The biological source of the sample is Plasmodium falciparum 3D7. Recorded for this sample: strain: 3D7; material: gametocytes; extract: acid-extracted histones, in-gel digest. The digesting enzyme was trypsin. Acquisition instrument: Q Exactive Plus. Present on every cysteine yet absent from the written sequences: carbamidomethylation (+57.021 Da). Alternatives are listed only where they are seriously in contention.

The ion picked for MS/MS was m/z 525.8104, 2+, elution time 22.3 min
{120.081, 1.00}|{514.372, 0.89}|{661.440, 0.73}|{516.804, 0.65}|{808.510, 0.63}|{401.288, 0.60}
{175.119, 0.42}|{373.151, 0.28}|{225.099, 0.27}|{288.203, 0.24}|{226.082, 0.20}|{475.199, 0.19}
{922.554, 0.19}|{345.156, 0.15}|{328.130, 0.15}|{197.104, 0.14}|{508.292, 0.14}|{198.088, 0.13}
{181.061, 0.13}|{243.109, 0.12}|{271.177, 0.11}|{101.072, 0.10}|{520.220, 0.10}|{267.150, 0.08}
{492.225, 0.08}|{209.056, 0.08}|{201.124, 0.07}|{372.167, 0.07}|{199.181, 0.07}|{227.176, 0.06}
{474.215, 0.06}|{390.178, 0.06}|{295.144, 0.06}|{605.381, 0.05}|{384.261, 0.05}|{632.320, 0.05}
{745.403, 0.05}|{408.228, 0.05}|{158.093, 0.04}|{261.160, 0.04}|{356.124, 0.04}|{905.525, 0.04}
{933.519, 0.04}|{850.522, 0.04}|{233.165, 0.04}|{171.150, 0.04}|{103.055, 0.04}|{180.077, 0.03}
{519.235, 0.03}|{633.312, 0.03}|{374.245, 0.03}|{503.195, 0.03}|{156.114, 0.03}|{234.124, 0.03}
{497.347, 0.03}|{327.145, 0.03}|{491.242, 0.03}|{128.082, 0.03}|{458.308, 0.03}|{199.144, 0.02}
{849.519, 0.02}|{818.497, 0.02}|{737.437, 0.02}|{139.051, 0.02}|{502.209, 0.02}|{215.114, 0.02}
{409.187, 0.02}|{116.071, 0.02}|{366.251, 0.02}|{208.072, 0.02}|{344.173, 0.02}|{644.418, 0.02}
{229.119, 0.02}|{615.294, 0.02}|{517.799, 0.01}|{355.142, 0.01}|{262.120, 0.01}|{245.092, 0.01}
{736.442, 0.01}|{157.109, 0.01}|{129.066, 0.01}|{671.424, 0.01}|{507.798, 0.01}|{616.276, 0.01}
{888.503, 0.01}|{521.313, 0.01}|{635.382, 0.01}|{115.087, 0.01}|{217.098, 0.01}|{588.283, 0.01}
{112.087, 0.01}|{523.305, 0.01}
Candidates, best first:
1. QNFFLLIR - confident
Backbone bonds with an ion: 7 of 7 | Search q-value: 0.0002 | Source protein: ABC transporter G family member 2 (PF3D7_1426500, Q8ILJ9) | Protein positions: 381-388 | Neutral mass: 1049.606 Da | Order not fixed by the main ion series: none
Fragment ions:
175.119 y1
288.203 y2
401.288 y3
514.372 y4
661.440 y5
808.510 y6
922.554 y7
243.109 b2
390.178 b3
157.109 y1-H2O
158.093 y1-NH3
271.177 y2-NH3
384.261 y3-NH3
497.347 y4-NH3
644.418 y5-NH3
905.525 y7-NH3
225.099 b2-H2O
226.082 b2-NH3
372.167 b3-H2O
373.151 b3-NH3
519.235 b4-H2O
520.220 b4-NH3
632.320 b5-H2O
745.403 b6-H2O
101.072 a1
215.114 a2
516.804 parent-H2O++
199.181 int LL-CO
227.176 int LL
233.165 int FL-CO
234.124 int NF-CO
261.160 int FL
262.120 int NF
267.150 int FF-CO
295.144 int FF
374.245 int FLL
408.228 int FFL
409.187 int NFF
521.313 int FFLL
112.087 R-NH3 immonium
120.081 F immonium